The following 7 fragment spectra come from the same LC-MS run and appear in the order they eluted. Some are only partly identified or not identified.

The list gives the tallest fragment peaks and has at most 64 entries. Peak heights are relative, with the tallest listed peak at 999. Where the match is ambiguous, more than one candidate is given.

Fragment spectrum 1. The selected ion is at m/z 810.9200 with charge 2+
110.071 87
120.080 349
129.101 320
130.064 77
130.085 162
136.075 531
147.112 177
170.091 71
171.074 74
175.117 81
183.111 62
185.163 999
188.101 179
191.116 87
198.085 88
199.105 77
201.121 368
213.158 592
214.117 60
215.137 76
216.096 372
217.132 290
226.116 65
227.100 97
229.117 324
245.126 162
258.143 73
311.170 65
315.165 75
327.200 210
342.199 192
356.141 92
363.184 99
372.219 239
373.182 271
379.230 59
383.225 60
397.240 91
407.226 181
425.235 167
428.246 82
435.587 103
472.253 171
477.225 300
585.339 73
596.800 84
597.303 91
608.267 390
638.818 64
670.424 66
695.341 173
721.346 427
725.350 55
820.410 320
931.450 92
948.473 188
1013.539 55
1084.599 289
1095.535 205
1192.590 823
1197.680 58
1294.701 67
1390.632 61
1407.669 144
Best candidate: IVNTPFQVLMNSEK picked at isotope +1 [90%]
PTMs: none
Share of listed intensity explained: 67%
Stretches of unproven order: I1-V2, S12-E13
Peak identities:
110.071 87 none
120.080 349 immonium F
129.101 320 y(1)-H2O
130.064 77 none
130.085 162 y(1)-NH3
136.075 531 none
147.112 177 y(1)
170.091 71 none
171.074 74 none
175.117 81 none
183.111 62 none
185.163 999 a(2)
188.101 179 int(NT-CO)
191.116 87 none
198.085 88 int(NT-H2O)
199.105 77 int(TP)
201.121 368 none
213.158 592 b(2)
214.117 60 int(VN)
215.137 76 none
216.096 372 int(NT)
217.132 290 int(PF-CO)
226.116 65 none
227.100 97 none
229.117 324 none
245.126 162 int(PF)
258.143 73 y(2)-H2O
311.170 65 none
315.165 75 int(VNT)
327.200 210 b(3)
342.199 192 none
356.141 92 none
363.184 99 y(3)
372.219 239 none
373.182 271 int(PFQ)
379.230 59 none
383.225 60 none
397.240 91 none
407.226 181 none
425.235 167 none
428.246 82 b(4)
435.587 103 none
472.253 171 int(PFQV)
477.225 300 y(4)
585.339 73 none
596.800 84 y(10)++
597.303 91 y(10)++ M+1
608.267 390 y(5)
638.818 64 none
670.424 66 none
695.341 173 y(12)-H2O++
721.346 427 y(6)
725.350 55 none
820.410 320 y(7)
931.450 92 y(8)-NH3
948.473 188 y(8)
1013.539 55 none
1084.599 289 none
1095.535 205 y(9)
1192.590 823 y(10)
1197.680 58 none
1294.701 67 none
1390.632 61 none
1407.669 144 y(12)

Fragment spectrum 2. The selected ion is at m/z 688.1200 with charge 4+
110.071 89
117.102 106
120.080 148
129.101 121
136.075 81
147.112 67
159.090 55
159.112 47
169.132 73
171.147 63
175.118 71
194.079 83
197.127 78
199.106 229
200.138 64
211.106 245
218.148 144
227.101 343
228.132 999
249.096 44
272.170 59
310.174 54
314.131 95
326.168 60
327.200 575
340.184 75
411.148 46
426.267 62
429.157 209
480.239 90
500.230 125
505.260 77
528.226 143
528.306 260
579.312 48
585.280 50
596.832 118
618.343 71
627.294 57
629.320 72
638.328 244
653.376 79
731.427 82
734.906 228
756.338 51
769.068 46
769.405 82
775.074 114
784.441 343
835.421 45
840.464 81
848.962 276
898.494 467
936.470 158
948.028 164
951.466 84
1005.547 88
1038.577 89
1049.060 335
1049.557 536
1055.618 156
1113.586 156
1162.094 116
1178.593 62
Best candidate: VQVVPESDVVEVYLHPGAVVFGRPR picked at isotope +1 [90%]
PTMs: none
Share of listed intensity explained: 76%
Stretches of unproven order: V1-Q2, P16-V19, V20-R23
Peak identities:
110.071 89 immonium H
117.102 106 none
120.080 148 immonium F
129.101 121 none
136.075 81 immonium Y
147.112 67 none
159.090 55 none
159.112 47 none
169.132 73 int(VP-CO)
171.147 63 none
175.118 71 y(1)
194.079 83 none
197.127 78 int(VP)
199.106 229 int(PE-CO)
200.138 64 a(2)
211.106 245 b(2)-NH3
218.148 144 none
227.101 343 int(PE)
228.132 999 b(2)
249.096 44 none
272.170 59 y(2)
310.174 54 b(3)-NH3
314.131 95 int(PES)
326.168 60 int(VPE)
327.200 575 b(3)
340.184 75 none
411.148 46 none
426.267 62 b(4)
429.157 209 int(PESD)
480.239 90 none
500.230 125 none
505.260 77 int(EVYL)
528.226 143 int(PESDV)
528.306 260 y(10)++
579.312 48 none
585.280 50 none
596.832 118 y(11)++
618.343 71 none
627.294 57 int(PESDVV)
629.320 72 none
638.328 244 none
653.376 79 y(12)++
731.427 82 y(6)
734.906 228 y(13)++
756.338 51 none
769.068 46 none
769.405 82 none
775.074 114 y(21)+++
784.441 343 y(14)++
835.421 45 none
840.464 81 none
848.962 276 y(15)++
898.494 467 y(16)++
936.470 158 none
948.028 164 y(17)++
951.466 84 none
1005.547 88 y(18)++
1038.577 89 y(10)-NH3
1049.060 335 y(19)++
1049.557 536 y(19)++ M+1
1055.618 156 none
1113.586 156 y(20)++
1162.094 116 y(21)++
1178.593 62 none

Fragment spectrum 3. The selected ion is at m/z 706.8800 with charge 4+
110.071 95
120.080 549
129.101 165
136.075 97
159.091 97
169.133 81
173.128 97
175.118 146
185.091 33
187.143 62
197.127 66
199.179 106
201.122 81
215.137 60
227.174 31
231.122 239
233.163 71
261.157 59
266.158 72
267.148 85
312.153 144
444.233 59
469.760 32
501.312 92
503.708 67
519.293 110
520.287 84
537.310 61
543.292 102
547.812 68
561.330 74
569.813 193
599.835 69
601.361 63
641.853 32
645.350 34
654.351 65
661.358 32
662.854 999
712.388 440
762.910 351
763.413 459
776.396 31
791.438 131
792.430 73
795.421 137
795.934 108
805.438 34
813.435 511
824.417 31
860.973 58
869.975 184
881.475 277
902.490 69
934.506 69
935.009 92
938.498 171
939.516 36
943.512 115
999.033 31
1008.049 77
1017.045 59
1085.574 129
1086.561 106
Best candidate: KHPVDTLFFLTTVWTRPGPEVLNR picked at isotope +1 [90%]
PTMs: none
Share of listed intensity explained: 77%
Stretches of unproven order: K1-H2, P3-L7, P17-E20, V21-N23
Peak identities:
110.071 95 immonium H
120.080 549 immonium F
129.101 165 none
136.075 97 none
159.091 97 immonium W
169.133 81 int(PV-CO)
173.128 97 int(TV-CO)
175.118 146 y(1)
185.091 33 none
187.143 62 int(TL-CO)
197.127 66 int(PV)
199.179 106 none
201.122 81 int(TV)
215.137 60 int(TL)
227.174 31 none
231.122 239 none
233.163 71 int(LF-CO)
261.157 59 int(LF)
266.158 72 b(2)
267.148 85 none
312.153 144 int(PVD)
444.233 59 int(WTR)
469.760 32 b(8)++
501.312 92 y(4)
503.708 67 none
519.293 110 y(9)++
520.287 84 none
537.310 61 none
543.292 102 b(9)++
547.812 68 none
561.330 74 none
569.813 193 y(10)++
599.835 69 b(10)++
601.361 63 none
641.853 32 none
645.350 34 none
654.351 65 y(11)-NH3++
661.358 32 none
662.854 999 y(11)++
712.388 440 y(12)++
762.910 351 y(13)++
763.413 459 y(13)++ M+1
776.396 31 none
791.438 131 b(7)
792.430 73 none
795.421 137 none
795.934 108 none
805.438 34 none
813.435 511 y(14)++
824.417 31 none
860.973 58 y(15)-H2O++
869.975 184 y(15)++
881.475 277 y(8)
902.490 69 none
934.506 69 y(16)-H2O++
935.009 92 y(16)-NH3++
938.498 171 b(8)
939.516 36 none
943.512 115 y(16)++
999.033 31 none
1008.049 77 y(17)-H2O++
1017.045 59 y(17)++
1085.574 129 b(9)
1086.561 106 none

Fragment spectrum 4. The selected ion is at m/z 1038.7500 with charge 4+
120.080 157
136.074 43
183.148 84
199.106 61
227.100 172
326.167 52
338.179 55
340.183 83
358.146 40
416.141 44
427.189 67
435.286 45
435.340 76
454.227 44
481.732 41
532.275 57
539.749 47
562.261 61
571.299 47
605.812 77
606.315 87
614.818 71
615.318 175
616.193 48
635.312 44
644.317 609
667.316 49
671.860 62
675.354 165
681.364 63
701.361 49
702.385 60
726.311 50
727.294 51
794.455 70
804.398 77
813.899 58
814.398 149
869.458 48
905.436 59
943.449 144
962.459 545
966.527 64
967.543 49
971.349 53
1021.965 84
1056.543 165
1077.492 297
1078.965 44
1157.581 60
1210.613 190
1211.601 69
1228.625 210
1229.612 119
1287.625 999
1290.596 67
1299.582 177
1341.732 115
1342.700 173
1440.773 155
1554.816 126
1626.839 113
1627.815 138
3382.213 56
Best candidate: FDPLGHYLLTAIVNPSN(deam)QQGDDEPEIPIDGTELSHYR [35%] or FDPLGHYLLTAIVNPSNQQ(deam)GDDEPEIPIDGTELSHYR [20%] or FDPLGHYLLTAIVNPSNQ(deam)QGDDEPEIPIDGTELSHYR [20%] or FDPLGHYLLTAIVNPSNQQGDDEPEIPIDGTELSHYR picked at isotope +1 [15%]
Peak identities for the leading candidate:
120.080 157 immonium F
136.074 43 immonium Y
183.148 84 none
199.106 61 int(EP-CO)
227.100 172 int(EP)
326.167 52 int(DPL)
338.179 55 y(2)
340.183 83 int(PEI)
358.146 40 int(GHY)
416.141 44 int(QGDD)
427.189 67 none
435.286 45 none
435.340 76 none
454.227 44 none
481.732 41 y(8)++
532.275 57 none
539.749 47 none
562.261 61 y(4)
571.299 47 none
605.812 77 b(11)-H2O++
606.315 87 b(11)-H2O++ M+1
614.818 71 b(11)++
615.318 175 none
616.193 48 none
635.312 44 y(11)-H2O++
644.317 609 y(11)++
667.316 49 b(6)
671.860 62 none
675.354 165 y(5)
681.364 63 int(PLGHYL)
701.361 49 none
702.385 60 none
726.311 50 none
727.294 51 none
794.455 70 none
804.398 77 y(6)
813.899 58 y(14)++
814.398 149 none
869.458 48 none
905.436 59 y(7)
943.449 144 b(8)
962.459 545 y(8)
966.527 64 none
967.543 49 none
971.349 53 none
1021.965 84 y(18)++
1056.543 165 b(9)
1077.492 297 y(9)
1078.965 44 none
1157.581 60 b(10)
1210.613 190 b(11)-H2O
1211.601 69 none
1228.625 210 b(11)
1229.612 119 none
1287.625 999 y(11)
1290.596 67 y(23)-H2O++
1299.582 177 y(23)++
1341.732 115 b(12)
1342.700 173 none
1440.773 155 b(13)
1554.816 126 b(14)
1626.839 113 y(14)
1627.815 138 none
3382.213 56 none

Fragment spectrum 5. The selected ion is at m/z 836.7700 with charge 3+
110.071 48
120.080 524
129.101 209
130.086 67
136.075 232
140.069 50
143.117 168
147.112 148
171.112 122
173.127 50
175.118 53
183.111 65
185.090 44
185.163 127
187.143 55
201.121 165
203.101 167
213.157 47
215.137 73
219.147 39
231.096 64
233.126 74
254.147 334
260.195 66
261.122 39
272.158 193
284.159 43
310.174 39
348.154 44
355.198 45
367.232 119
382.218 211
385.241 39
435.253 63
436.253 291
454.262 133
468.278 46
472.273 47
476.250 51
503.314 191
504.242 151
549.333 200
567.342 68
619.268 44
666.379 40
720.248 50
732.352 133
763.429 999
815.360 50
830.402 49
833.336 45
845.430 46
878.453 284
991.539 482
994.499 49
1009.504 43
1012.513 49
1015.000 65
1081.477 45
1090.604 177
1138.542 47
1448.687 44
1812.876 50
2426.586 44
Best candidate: AVTLSILNDNDNFVLDPYSGVIK picked at isotope +1 [75%]
Peak identities:
110.071 48 none
120.080 524 immonium F
129.101 209 y(1)-H2O
130.086 67 y(1)-NH3
136.075 232 immonium Y
140.069 50 none
143.117 168 a(2)
147.112 148 y(1)
171.112 122 b(2)
173.127 50 int(VT-CO)
175.118 53 none
183.111 65 int(VT-H2O)
185.090 44 none
185.163 127 int(VL-CO)
187.143 55 int(TL-CO)
201.121 165 int(VT)
203.101 167 none
213.157 47 int(VL)
215.137 73 int(TL)
219.147 39 none
231.096 64 none
233.126 74 int(PY-CO)
254.147 334 b(3)-H2O
260.195 66 y(2)
261.122 39 int(PY)
272.158 193 b(3)
284.159 43 none
310.174 39 none
348.154 44 int(PYS)
355.198 45 none
367.232 119 b(4)-H2O
382.218 211 y(7)++
385.241 39 b(4)
435.253 63 none
436.253 291 none
454.262 133 b(5)-H2O
468.278 46 none
472.273 47 b(5)
476.250 51 none
503.314 191 y(5)
504.242 151 int(PYSGV)
549.333 200 none
567.342 68 b(6)-H2O
619.268 44 none
666.379 40 y(6)
720.248 50 none
732.352 133 none
763.429 999 y(7)
815.360 50 none
830.402 49 none
833.336 45 none
845.430 46 none
878.453 284 y(8)
991.539 482 y(9)
994.499 49 none
1009.504 43 y(18)-H2O++
1012.513 49 none
1015.000 65 none
1081.477 45 none
1090.604 177 y(10)
1138.542 47 none
1448.687 44 none
1812.876 50 none
2426.586 44 none

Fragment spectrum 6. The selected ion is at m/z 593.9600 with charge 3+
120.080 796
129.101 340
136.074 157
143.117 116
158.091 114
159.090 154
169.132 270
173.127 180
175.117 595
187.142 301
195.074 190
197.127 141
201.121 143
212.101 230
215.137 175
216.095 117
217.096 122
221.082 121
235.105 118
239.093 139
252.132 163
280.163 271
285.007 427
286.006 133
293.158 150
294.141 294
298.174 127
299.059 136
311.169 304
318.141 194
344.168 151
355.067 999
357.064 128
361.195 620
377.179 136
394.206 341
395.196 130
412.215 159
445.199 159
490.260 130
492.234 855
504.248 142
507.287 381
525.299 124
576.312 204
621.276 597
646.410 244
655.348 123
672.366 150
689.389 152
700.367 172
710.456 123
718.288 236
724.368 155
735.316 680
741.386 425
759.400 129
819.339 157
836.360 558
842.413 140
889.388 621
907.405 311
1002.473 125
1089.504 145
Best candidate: NPVTIFSLATNEMWR picked at isotope +1 [90%]
PTMs: none
Share of listed intensity explained: 70%
Stretches of unproven order: N1-P2
Peak identities:
120.080 796 immonium F
129.101 340 none
136.074 157 none
143.117 116 none
158.091 114 y(1)-NH3
159.090 154 immonium W
169.132 270 int(PV-CO)
173.127 180 int(VT-CO)
175.117 595 y(1)
187.142 301 int(TI-CO)
195.074 190 b(2)-NH3
197.127 141 int(PV)
201.121 143 int(VT)
212.101 230 b(2)
215.137 175 int(TI)
216.095 117 int(TN)
217.096 122 int(FS-H2O)
221.082 121 none
235.105 118 int(FS)
239.093 139 none
252.132 163 none
280.163 271 int(PVT-H2O)
285.007 427 none
286.006 133 none
293.158 150 b(3)-H2O
294.141 294 b(3)-NH3
298.174 127 int(PVT)
299.059 136 none
311.169 304 b(3)
318.141 194 none
344.168 151 y(2)-NH3
355.067 999 none
357.064 128 none
361.195 620 y(2)
377.179 136 none
394.206 341 b(4)-H2O
395.196 130 none
412.215 159 b(4)
445.199 159 y(7)-H2O++
490.260 130 none
492.234 855 y(3)
504.248 142 none
507.287 381 b(5)-H2O
525.299 124 b(5)
576.312 204 none
621.276 597 y(4)
646.410 244 none
655.348 123 none
672.366 150 b(6)
689.389 152 none
700.367 172 none
710.456 123 none
718.288 236 y(5)-NH3
724.368 155 none
735.316 680 y(5)
741.386 425 b(7)-H2O
759.400 129 b(7)
819.339 157 y(6)-NH3
836.360 558 y(6)
842.413 140 none
889.388 621 y(7)-H2O
907.405 311 y(7)
1002.473 125 y(8)-H2O
1089.504 145 y(9)-H2O

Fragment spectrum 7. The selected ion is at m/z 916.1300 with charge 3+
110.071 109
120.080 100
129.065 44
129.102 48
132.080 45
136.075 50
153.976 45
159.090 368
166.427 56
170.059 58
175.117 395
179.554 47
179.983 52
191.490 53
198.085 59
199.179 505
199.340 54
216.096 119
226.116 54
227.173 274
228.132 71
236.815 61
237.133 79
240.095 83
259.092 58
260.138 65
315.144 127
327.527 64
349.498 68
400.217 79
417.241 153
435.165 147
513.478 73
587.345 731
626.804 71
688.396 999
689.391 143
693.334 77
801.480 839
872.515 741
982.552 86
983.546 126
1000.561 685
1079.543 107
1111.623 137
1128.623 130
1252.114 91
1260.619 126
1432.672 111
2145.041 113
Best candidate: IIN(deam)TEQYMHSLTWQQALTGLLER [55%] or IINTEQ(deam)YMHSLTWQQALTGLLER [30%]
Peak identities for the leading candidate:
110.071 109 immonium H
120.080 100 none
129.065 44 none
129.102 48 none
132.080 45 none
136.075 50 immonium Y
153.976 45 none
159.090 368 immonium W
166.427 56 none
170.059 58 none
175.117 395 y(1)
179.554 47 none
179.983 52 none
191.490 53 none
198.085 59 none
199.179 505 a(2)
199.340 54 none
216.096 119 none
226.116 54 none
227.173 274 b(2)
228.132 71 none
236.815 61 none
237.133 79 none
240.095 83 none
259.092 58 none
260.138 65 none
315.144 127 int(WQ)
327.527 64 none
349.498 68 none
400.217 79 y(3)-NH3
417.241 153 y(3)
435.165 147 none
513.478 73 none
587.345 731 y(5)
626.804 71 none
688.396 999 y(6)
689.391 143 none
693.334 77 none
801.480 839 y(7)
872.515 741 y(8)
982.552 86 y(9)-H2O
983.546 126 y(9)-NH3
1000.561 685 y(9)
1079.543 107 y(18)-NH3++
1111.623 137 y(10)-NH3
1128.623 130 y(10)
1252.114 91 y(21)-NH3++
1260.619 126 y(21)++
1432.672 111 b(12)
2145.041 113 none

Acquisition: Taxon: Homo sapiens. Cleavage enzyme: trypsin. Fragmentation technique: HCD.